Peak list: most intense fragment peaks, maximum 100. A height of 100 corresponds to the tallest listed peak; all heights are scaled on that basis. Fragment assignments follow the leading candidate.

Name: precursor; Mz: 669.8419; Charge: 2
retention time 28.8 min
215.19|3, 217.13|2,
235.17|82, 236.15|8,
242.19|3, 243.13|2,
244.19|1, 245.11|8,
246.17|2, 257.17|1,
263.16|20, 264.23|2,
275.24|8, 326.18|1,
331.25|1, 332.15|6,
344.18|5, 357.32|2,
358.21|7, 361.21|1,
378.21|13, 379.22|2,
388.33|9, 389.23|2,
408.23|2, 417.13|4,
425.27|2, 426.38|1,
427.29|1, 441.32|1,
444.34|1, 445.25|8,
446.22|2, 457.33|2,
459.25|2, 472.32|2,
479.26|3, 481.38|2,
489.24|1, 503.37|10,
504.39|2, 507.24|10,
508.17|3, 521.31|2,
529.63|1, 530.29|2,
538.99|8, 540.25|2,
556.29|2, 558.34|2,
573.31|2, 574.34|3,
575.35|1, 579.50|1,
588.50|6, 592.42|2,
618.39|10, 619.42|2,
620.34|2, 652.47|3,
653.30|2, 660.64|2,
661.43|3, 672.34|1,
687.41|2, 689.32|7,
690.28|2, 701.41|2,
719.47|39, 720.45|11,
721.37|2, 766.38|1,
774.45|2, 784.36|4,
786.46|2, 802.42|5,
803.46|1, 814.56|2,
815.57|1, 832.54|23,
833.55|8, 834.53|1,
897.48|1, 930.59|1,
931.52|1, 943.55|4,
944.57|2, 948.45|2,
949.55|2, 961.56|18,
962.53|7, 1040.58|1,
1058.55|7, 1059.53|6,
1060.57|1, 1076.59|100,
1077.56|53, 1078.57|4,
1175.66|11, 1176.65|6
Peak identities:
y2	275.24
y3	388.33
y4	503.37
y5	618.39
y6	719.47
y7	832.54
y8	961.56
y9	1076.59
y9²⁺	538.99
y10	1175.66
b2	263.16
b3	378.21
b4	507.24
y6-H2O	701.41
y7-H2O	814.56
y8-H2O	943.55
y9-H2O	1058.55
b2-H2O	245.11
a2	235.17
a4	479.26
a5	592.42
b3 13C	379.22
y3 13C	389.23
y4 13C	504.39
b4 13C	508.17
y5 13C	619.42
y6 13C	720.45
y7-H2O 13C	815.57
y7 13C	833.55
y8 13C	962.53
y9 13C	1077.56
y10 13C	1176.65
Possible identities:
  YVDEITDDLKK, probability 0.99
Calculated monoisotopic mass: 1337.6715 Da; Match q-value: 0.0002; Residues whose order the peaks leave open: none

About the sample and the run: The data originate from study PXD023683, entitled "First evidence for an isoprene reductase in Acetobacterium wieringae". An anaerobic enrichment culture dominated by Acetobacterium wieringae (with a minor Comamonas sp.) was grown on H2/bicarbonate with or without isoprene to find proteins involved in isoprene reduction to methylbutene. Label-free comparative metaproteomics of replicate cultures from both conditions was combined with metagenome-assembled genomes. Recorded for this sample: organism: enrichment culture (Acetobacterium wieringae and Comamonas sp.); material: cells; medium: H2/bicarbonate minimal medium; treatment: no isoprene; time: 10 days. Enzymatic digestion was performed using trypsin. Fragmentation: HCD; instrument: Orbitrap Fusion Lumos. MS2 resolution: low (0.5 m/z tolerance).